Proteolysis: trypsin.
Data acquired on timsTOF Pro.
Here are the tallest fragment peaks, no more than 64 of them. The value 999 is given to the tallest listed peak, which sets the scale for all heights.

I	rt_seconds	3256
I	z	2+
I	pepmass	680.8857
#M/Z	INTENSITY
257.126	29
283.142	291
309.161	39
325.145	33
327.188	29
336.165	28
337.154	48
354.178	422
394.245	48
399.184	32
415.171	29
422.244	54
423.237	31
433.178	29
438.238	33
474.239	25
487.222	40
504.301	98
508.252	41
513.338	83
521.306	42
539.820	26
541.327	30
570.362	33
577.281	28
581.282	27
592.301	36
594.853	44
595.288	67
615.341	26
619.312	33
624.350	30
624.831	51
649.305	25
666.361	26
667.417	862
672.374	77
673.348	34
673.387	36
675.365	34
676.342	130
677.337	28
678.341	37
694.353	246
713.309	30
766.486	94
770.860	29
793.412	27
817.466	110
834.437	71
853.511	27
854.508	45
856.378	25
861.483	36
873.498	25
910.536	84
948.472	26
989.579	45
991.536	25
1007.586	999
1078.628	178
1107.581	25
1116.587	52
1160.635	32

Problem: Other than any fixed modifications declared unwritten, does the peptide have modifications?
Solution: The answer is no.

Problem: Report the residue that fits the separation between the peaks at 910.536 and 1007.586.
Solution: The spacing comes out at 97.050. That corresponds to proline (P), residue mass 97.053.

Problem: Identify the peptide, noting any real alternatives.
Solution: PGQAPGSVPGPGLVK
Est. probability: 0.99

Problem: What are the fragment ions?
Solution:
| m/z | ion |
|---|---|
| 513.338 | y5 |
| 570.362 | y6 +G |
| 667.417 | y7 +P |
| 766.486 | y8 +V |
| 853.511 | y9 +S |
| 910.536 | y10 +G |
| 1007.586 | y11 +P |
| 504.301 | y11^2+ |
| 1078.628 | y12 +A |
| 539.820 | y12^2+ |
| 283.142 | b3 +PGQ |
| 354.178 | b4 +A |
| 508.252 | b6 +PG |
| 595.288 | b7 +S |
| 694.353 | b8 +V |
| 989.579 | y11-H2O |
| 336.165 | b4-H2O |
| 337.154 | b4-NH3 |
| 577.281 | b7-H2O |
| 676.342 | b8-H2O |
| 677.337 | b8-NH3 |
| 666.361 | a8 |
| 672.374 | parent-NH3^2+ |
| 257.126 | int GQA |
| 422.244 | int PGPGL |
| 438.238 | int PGSVP |
| 521.306 | int PGPGLV |